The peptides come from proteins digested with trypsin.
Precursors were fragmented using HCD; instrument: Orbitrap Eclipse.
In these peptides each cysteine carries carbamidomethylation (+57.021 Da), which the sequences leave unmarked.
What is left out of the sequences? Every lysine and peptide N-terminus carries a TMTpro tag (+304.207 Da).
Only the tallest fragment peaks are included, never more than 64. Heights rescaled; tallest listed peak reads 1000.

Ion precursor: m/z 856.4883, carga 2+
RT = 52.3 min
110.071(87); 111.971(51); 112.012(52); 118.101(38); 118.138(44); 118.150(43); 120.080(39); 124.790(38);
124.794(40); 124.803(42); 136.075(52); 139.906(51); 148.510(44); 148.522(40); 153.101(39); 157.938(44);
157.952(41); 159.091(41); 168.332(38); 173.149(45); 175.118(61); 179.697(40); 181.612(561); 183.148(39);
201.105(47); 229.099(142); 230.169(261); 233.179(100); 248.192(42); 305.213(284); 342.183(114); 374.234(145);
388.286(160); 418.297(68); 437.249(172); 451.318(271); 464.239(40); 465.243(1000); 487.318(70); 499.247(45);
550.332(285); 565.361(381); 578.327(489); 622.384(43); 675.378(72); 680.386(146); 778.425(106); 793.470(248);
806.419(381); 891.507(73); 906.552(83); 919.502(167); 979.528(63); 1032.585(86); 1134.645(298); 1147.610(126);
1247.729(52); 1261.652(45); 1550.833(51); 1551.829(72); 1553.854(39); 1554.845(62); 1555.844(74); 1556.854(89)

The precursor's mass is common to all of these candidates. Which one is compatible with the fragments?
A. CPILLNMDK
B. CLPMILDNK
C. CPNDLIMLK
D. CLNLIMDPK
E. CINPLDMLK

Choice B (CLPMILDNK).

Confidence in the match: high
Fragment ions:
| m/z | ion |
|---|---|
| 201.105 | internal PM-CO |
| 229.099 | internal PM |
| 305.213 | whole tag |
| 342.183 | internal LPM |
| 437.249 | a1 |
| 451.318 | y1 |
| 465.243 | b1 |
| 550.332 | a2 |
| 565.361 | y2 |
| 578.327 | b2 |
| 675.378 | b3 |
| 680.386 | y3 |
| 778.425 | a4 |
| 793.470 | y4 |
| 806.419 | b4 |
| 891.507 | a5 |
| 906.552 | y5 |
| 919.502 | b5 |
| 1032.585 | b6 |
| 1134.645 | y7 |
| 1147.610 | b7 |
| 1247.729 | y8 |
| 1261.652 | b8 |